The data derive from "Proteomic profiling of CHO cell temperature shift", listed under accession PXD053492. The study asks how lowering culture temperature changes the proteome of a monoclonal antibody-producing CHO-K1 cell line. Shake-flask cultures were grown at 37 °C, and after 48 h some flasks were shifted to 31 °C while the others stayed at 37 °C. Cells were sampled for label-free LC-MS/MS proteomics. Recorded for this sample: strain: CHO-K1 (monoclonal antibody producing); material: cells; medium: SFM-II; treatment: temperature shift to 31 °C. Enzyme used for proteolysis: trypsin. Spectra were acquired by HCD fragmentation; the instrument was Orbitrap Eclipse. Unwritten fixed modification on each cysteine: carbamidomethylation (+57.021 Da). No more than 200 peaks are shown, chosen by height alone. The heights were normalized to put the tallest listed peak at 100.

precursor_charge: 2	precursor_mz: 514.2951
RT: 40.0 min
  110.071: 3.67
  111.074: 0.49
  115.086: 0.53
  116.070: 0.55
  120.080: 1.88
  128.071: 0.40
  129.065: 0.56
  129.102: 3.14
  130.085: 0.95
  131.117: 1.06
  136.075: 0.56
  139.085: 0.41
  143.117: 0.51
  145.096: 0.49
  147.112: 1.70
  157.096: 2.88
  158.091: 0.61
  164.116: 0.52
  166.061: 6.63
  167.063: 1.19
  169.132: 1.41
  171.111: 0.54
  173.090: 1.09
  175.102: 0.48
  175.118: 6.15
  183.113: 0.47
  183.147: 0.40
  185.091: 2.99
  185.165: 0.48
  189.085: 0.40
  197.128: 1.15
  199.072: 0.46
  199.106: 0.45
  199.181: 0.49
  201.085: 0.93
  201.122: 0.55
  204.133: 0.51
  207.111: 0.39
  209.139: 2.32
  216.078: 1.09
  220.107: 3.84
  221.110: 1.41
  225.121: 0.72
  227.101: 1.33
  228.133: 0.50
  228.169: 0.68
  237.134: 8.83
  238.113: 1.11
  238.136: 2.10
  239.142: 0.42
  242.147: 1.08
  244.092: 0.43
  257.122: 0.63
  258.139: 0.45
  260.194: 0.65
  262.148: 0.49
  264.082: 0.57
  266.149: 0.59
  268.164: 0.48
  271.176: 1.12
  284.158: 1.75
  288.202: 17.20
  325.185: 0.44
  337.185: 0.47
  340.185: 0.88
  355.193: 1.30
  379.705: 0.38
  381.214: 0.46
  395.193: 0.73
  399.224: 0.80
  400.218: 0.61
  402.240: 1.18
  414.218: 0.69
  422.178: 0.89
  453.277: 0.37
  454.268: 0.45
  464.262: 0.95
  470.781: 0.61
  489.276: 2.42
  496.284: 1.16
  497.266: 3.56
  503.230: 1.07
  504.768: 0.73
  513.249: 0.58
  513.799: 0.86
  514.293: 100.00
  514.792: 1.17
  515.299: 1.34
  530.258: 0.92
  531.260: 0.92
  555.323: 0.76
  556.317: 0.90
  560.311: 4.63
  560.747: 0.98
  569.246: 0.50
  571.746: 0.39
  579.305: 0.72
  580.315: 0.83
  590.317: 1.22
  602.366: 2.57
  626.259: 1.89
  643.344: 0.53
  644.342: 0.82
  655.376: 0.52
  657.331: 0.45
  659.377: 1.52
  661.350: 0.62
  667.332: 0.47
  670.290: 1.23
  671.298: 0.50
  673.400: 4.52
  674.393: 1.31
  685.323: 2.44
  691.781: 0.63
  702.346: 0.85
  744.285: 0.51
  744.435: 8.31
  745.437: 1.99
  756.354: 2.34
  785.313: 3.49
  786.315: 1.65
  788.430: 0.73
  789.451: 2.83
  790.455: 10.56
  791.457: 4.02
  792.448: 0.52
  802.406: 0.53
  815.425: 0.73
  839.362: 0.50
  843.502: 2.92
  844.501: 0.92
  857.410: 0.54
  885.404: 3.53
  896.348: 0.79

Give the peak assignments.
m/z 175.118: y_1
m/z 402.240: y_3
m/z 602.366: y_5
m/z 673.400: y_6
m/z 744.435: y_7
m/z 843.502: y_8
m/z 470.781: y_9^2
m/z 185.091: b_2
m/z 284.158: b_3
m/z 355.193: b_4
m/z 158.091: y_1-NH3
m/z 655.376: y_6-H2O
m/z 266.149: b_3-H2O
m/z 337.185: b_4-H2O
m/z 157.096: a_2
m/z 514.293: prec^2
m/z 242.147: int. VAA
m/z 268.164: int. PVA
m/z 514.792: prec^2 iso1
m/z 515.299: prec^2 iso2
m/z 745.437: y_7 iso1
m/z 844.501: y_8 iso1

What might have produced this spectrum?
* SPVAATVVQR (prob. 99%)

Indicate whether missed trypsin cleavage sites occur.
It has none.

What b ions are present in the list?
b2, b3 and b4.

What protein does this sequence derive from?
Eukaryotic translation initiation factor 4 gamma, 3 (Eif4g3, A0A8C2N0C6), residues 568 to 577.

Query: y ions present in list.
y1, y3, y5, y6, y7, y8 and y9.